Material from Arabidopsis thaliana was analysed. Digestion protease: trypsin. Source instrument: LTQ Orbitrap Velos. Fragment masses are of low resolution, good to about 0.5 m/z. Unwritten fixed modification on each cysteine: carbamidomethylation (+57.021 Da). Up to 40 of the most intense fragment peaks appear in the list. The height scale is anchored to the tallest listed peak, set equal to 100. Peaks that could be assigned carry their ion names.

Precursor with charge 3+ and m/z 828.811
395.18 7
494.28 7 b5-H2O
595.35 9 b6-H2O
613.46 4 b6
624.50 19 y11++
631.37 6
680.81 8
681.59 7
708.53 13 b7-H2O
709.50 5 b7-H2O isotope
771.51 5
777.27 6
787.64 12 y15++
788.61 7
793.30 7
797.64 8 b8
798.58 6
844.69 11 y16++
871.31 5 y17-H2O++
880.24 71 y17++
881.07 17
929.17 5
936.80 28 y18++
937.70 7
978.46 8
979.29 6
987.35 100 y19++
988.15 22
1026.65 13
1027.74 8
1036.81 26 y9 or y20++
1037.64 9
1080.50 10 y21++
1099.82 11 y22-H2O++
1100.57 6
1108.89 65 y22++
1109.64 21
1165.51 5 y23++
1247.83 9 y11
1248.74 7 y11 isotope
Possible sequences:
#1 [+42.0106]-LLGSVTIANGGVLPNIHQTLLPSK: 35%
Neutral mass: 2483.411 Da